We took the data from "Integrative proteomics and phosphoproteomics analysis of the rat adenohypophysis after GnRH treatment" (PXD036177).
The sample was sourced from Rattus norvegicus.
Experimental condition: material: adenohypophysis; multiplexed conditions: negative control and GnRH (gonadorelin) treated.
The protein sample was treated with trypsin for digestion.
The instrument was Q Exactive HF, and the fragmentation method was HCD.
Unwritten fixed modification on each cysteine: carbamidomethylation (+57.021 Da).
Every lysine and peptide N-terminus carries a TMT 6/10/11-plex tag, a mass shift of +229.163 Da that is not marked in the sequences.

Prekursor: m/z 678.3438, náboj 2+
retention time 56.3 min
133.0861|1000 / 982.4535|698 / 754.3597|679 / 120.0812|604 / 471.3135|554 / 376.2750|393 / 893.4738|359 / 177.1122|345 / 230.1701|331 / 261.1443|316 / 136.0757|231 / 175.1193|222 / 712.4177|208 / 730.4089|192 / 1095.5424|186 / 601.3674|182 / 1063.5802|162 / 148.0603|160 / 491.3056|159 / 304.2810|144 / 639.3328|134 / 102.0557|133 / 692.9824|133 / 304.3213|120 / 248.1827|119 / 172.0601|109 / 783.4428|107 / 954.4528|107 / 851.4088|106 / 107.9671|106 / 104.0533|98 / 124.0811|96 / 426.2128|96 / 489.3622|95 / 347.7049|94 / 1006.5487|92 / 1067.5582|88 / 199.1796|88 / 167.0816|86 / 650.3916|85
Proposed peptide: FFDDPMLLE (prob. 0.99)
Modifications: only the fixed ones; Molecular formula: C61[13C]4H95N10[15N]O18S; Mass error: +3.6 ppm; Matched intensity: 39%; Bonds covered: 6 of 8; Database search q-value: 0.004; Organism: Rattus norvegicus; Measured neutral mass: 1354.673 Da
Peak assignments: 148.0603 = y1+ +E; 261.1443 = y2+ +L; 639.3328 = b3+ +FFD; 754.3597 = b4+ +D; 851.4088 = b5+ +P; 982.4535 = b6+ +M; 1095.5424 = b7+ +L; 954.4528 = a6+; 102.0557 = Imm-E; 104.0533 = Imm-M; 120.0812 = Imm-F; 230.1701 = intact tag